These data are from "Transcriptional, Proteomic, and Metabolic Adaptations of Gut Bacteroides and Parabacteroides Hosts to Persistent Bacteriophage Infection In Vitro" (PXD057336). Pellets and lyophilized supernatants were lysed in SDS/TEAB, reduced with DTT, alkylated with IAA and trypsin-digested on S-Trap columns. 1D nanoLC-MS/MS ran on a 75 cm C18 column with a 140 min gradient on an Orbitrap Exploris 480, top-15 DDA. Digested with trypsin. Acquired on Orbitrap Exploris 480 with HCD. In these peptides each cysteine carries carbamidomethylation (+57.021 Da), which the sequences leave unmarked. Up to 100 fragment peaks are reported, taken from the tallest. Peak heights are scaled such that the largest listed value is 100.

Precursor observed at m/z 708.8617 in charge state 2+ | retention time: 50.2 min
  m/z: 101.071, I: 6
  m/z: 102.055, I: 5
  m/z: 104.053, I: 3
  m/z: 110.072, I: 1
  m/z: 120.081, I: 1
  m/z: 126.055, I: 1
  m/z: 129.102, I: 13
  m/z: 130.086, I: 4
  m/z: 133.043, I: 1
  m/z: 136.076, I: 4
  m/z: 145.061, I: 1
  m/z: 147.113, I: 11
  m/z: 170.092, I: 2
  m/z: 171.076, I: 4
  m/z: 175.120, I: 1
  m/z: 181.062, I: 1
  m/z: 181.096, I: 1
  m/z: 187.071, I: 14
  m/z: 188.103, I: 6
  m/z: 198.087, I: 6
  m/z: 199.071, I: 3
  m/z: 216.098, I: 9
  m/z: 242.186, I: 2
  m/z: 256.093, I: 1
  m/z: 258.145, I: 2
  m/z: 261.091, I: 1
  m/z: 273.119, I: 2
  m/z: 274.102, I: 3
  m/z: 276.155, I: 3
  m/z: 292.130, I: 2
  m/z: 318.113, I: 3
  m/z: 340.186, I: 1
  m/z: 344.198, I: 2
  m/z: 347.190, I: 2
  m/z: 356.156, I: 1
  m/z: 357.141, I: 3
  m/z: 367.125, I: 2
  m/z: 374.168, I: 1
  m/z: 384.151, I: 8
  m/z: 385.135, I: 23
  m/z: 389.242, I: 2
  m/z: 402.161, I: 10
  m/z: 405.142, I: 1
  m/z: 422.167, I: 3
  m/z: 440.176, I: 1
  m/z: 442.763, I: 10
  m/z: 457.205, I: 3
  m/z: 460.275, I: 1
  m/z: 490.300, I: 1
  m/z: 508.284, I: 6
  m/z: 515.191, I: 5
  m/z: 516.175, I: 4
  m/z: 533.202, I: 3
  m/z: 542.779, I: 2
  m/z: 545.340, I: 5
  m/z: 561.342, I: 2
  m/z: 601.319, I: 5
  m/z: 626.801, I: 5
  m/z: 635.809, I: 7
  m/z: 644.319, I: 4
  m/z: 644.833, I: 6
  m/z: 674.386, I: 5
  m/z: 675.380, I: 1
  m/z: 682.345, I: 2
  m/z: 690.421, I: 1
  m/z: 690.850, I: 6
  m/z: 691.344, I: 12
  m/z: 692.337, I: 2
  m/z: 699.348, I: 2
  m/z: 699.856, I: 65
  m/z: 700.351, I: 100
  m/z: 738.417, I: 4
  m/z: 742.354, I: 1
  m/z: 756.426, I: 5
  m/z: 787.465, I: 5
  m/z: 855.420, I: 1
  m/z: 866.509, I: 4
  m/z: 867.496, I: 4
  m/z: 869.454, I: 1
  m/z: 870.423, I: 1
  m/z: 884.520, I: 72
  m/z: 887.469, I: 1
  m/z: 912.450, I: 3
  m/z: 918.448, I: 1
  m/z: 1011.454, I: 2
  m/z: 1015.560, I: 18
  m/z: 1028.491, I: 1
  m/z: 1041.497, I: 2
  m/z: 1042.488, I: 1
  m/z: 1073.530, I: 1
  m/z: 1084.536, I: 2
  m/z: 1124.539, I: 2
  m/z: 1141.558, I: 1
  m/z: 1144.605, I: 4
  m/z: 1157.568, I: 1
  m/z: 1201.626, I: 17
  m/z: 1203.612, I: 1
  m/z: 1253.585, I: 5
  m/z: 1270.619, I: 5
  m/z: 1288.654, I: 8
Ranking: {"QSGEMPLERLEK": "99%"}
Elemental formula: C59H101N17O21S
Calculated mass: 1415.7079 Da
Error: +0.7 ppm
Bonds covered: 11 of 11
Precursor neutral mass: 1415.709 Da
Identified fragments: a1+ at 101.071 | Imm-E at 102.055 | Imm-M at 104.053 | y1-H2O+ at 129.102 | y1-NH3+ at 130.086 | int. SG at 145.061 | y1+ at 147.113 | int. GE at 187.071 | a2+ at 188.103 | b2-H2O+ at 198.087 | b2-NH3+ at 199.071 | b2+ at 216.098 | b3-NH3+ at 256.093 | y2-H2O+ at 258.145 | int. EM at 261.091 | b3+ at 273.119 | int. SGE at 274.102 | y2+ at 276.155 | int. GEM at 318.113 | int. PLE at 340.186 | a4+ at 374.168 | b4-H2O+ at 384.151 | b4-NH3+ at 385.135 | y3+ at 389.242 | b4+ at 402.161 | int. SGEM at 405.142 | y7++ at 442.763 | y8++ at 508.284 | b5-H2O+ at 515.191 | b5-NH3+ at 516.175 | b5+ at 533.202 | y4+ at 545.340 | y10++ at 601.319 | b11-H2O++ at 626.801 | b11++ at 635.809 | y11++ at 644.833 | y5+ at 674.386 | precursor-H2O++ at 699.856 | precursor-NH3++ at 700.351 | int. PLERLE at 738.417 | y6+ at 787.465 | y7-H2O+ at 866.509 | y7-NH3+ at 867.496 | y7+ at 884.520 | b9-NH3+ at 1011.454 | y8+ at 1015.560 | b9+ at 1028.491 | b10-NH3+ at 1124.539 | b10+ at 1141.558 | y9+ at 1144.605 | y10+ at 1201.626 | b11-NH3+ at 1253.585 | b11+ at 1270.619 | y11+ at 1288.654